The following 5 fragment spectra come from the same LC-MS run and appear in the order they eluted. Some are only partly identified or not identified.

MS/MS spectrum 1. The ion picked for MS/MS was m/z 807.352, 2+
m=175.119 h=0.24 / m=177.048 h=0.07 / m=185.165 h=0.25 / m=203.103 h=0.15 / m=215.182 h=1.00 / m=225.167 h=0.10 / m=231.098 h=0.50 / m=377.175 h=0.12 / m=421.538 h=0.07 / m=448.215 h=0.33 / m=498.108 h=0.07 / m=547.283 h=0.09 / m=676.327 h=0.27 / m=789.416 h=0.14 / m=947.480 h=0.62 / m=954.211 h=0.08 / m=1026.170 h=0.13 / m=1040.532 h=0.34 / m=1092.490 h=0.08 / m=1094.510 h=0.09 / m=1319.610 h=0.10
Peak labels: [(175.119, "y(1)"), (203.103, "a(2)"), (231.098, "b(2)"), (377.175, "y(3)"), (448.215, "y(4)"), (547.283, "y(5)"), (789.416, "y(7)"), (947.480, "y(9)"), (1094.510, "y(10)"), (1319.610, "y(13)-CH4SO")]
Candidates:
1) TESDSM[Oxidation]GTVE[Methyl]VASDR 45%
2) something else 55%

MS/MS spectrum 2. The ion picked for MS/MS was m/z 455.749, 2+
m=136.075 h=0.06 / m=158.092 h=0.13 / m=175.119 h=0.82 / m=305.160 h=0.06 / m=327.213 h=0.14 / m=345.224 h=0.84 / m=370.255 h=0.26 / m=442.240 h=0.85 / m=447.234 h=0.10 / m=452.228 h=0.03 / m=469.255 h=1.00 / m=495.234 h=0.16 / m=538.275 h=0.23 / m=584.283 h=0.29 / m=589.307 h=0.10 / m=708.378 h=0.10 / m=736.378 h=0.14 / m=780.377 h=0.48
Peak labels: [(158.092, "y(1)-NH3"), (175.119, "y(1)"), (305.160, "y(2)-NH3"), (327.213, "b(3)"), (442.240, "b(4)"), (447.234, "prec-NH3++"), (452.228, "y(3)-NH3"), (469.255, "y(3)"), (584.283, "y(4)"), (589.307, "b(5)"), (708.378, "a(6)"), (736.378, "b(6)"), (780.377, "y(6)-NH3")]
Candidates:
1) IGRN[Deamidated]FFR 98%
Cleavages seen: 4 of 6 | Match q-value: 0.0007

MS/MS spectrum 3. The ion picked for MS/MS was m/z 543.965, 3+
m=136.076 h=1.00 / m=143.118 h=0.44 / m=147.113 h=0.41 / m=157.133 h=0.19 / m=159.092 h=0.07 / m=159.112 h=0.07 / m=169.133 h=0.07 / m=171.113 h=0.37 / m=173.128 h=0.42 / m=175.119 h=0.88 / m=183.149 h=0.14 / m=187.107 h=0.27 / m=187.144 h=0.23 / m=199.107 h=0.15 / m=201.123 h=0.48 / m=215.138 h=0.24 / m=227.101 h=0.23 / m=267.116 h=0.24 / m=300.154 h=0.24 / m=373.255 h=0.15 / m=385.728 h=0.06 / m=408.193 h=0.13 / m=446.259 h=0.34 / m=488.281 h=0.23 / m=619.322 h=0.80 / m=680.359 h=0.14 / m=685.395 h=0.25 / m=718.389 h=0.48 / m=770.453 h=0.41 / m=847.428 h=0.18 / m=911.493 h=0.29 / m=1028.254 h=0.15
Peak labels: [(175.119, "y(1)"), (300.154, "int(TTP)"), (373.255, "y(3)"), (488.281, "y(4)"), (619.322, "y(5)"), (685.395, "b(7)"), (718.389, "y(6)"), (847.428, "y(7)"), (911.493, "b(9)")]
Candidates:
1) GGLRVTTPEVMDVVR isolated at M+1 99%
Cleavages seen: 7 of 14 | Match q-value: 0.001

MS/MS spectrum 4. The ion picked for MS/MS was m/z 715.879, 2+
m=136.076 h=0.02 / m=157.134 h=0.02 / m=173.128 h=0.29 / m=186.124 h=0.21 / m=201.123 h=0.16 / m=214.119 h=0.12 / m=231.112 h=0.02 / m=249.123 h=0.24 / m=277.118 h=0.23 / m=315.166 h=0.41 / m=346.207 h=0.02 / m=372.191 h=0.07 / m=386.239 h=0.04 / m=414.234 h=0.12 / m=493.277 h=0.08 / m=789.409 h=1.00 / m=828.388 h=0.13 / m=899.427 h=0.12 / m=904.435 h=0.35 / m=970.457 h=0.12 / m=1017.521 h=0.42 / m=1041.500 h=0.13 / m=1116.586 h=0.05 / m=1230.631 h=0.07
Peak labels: [(173.128, "a(2)"), (186.124, "int(NV-CO)"), (201.123, "b(2)"), (214.119, "int(NV)"), (315.166, "b(3)"), (386.239, "a(4)"), (414.234, "b(4)"), (789.409, "y(7)"), (904.435, "y(8)"), (1017.521, "y(9)"), (1116.586, "y(10)"), (1230.631, "y(11)")]
Candidates:
1) SINVLDP[Oxidation]TSELAR 35%
2) something else 65%

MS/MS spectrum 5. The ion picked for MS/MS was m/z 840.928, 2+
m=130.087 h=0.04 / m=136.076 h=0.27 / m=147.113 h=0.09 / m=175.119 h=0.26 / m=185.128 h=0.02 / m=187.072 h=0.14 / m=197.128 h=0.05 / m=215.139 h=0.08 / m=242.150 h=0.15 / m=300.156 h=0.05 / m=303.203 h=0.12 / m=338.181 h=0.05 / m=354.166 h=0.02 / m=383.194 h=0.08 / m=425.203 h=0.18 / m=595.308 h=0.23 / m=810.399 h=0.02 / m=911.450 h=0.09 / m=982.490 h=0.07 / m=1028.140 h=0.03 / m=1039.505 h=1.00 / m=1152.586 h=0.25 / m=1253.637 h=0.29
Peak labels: none made
Candidates: no reliable match

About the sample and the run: Enzyme: trypsin. Instrument: Q Exactive.